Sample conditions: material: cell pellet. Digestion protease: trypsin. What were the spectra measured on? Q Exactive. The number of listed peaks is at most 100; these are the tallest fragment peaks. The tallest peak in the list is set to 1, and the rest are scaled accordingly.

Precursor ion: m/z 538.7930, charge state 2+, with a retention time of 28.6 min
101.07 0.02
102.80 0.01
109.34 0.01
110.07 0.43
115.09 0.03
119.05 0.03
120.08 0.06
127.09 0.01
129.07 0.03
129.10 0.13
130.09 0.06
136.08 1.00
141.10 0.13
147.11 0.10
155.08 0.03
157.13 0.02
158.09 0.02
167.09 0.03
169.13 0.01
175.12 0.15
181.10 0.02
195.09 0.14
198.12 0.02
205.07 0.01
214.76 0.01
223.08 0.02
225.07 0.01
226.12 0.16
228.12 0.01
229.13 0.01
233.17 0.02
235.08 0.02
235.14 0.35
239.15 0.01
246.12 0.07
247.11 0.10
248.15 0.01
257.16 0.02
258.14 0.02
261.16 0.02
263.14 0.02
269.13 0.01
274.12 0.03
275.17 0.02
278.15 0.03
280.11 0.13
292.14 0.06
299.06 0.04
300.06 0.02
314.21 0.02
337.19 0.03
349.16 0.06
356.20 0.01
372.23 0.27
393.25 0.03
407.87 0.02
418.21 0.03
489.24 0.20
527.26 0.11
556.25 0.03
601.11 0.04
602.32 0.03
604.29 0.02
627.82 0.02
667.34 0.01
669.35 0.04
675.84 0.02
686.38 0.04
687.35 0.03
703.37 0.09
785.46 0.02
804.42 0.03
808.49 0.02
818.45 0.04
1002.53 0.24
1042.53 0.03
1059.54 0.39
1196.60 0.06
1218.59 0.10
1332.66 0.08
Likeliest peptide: QYVNSLPQK, 99%
Modifications: none | Formula: C48H77N13O15 | Share of listed intensity explained: 30% | Precursor neutral mass: 1075.571 Da
Identified fragments:
imm Y: 136.08
y3: 372.23
y1-H2O: 129.10
y1: 147.11
y1-NH3: 130.09
y6-NH3: 669.35
y6: 686.38
b6-H2O: 687.35
b2-H2O: 274.12
y2-NH3: 258.14
y7: 785.46
y2: 275.17
y2-H2O: 257.16
a1: 101.07
Probably mixed in: VYPGHGPTTTIANER [z=3] - y1 175.12, b2 263.14, y3 418.21, y4 489.24, y5 602.32, y6 703.37, y7 804.42, y9 1002.53, y10 1059.54, y11 1196.60